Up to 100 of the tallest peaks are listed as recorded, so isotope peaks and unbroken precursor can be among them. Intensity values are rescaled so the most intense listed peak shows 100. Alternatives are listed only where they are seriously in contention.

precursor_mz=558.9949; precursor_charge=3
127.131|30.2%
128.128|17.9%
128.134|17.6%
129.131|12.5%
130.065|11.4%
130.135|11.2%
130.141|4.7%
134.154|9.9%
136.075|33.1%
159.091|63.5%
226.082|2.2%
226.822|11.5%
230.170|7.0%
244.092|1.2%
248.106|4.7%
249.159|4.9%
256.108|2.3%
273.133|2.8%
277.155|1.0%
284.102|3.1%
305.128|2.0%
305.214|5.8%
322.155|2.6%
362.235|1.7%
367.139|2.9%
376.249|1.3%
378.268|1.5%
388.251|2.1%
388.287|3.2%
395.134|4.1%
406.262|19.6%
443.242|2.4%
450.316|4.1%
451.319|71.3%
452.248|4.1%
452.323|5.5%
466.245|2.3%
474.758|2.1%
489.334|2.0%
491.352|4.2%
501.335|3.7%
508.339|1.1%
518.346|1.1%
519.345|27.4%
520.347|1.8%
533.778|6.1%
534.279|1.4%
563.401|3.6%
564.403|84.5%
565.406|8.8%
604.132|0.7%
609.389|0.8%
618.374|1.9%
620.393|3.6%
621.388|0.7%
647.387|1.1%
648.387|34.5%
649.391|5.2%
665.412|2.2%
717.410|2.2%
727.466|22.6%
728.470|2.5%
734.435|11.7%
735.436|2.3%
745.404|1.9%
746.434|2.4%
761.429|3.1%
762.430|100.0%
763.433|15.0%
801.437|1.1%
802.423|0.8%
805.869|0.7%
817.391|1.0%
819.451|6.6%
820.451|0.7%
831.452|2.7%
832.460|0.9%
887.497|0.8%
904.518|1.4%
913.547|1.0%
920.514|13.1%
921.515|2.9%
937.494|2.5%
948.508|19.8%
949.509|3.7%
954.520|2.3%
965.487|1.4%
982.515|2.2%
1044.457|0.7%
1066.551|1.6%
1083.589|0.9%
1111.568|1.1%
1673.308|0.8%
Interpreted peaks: 127.131 = reporter, 128.128 = reporter, 128.134 = reporter, 129.131 = reporter, 130.135 = reporter, 130.141 = reporter, 134.154 = reporter, 136.075 = imm Y, 159.091 = imm W, 226.082 = internal EN-H2O, 244.092 = internal EN, 249.159 = internal YL-CO, 277.155 = internal YL, 305.214 = whole tag, 378.268 = a(1), 406.262 = b(1), 451.319 = y(1), 452.323 = y(1) 13C, 491.352 = a(2), 501.335 = b(2)-H2O, 519.345 = b(2), 520.347 = b(2) 13C, 564.403 = y(2), 565.406 = y(2) 13C, 620.393 = a(3), 648.387 = b(3), 649.391 = b(3) 13C, 727.466 = y(3), 728.470 = y(3) 13C, 734.435 = a(4), 735.436 = a(4) 13C, 745.404 = b(4)-NH3, 762.430 = b(4), 763.433 = b(4) 13C, 913.547 = y(4), 920.514 = a(5), 921.515 = a(5) 13C, 948.508 = b(5), 949.509 = b(5) 13C, 1111.568 = b(6)
Ranked matches:
- [TMTpro]-TIENWYLK[TMTpro] (secure, 99%)
Mods: a TMTpro tag on the N-terminus and a TMTpro tag on K8
Chemical formula: C67[13C]14H125N13[15N]4O20
Calculated monoisotopic mass: 1673.9638 Da
Cleavages seen: 7 of 7
Precursor neutral mass: 1673.963 Da
Residues the ladder does not order: none

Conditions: Protease used: trypsin. Acquired on Orbitrap Fusion Lumos.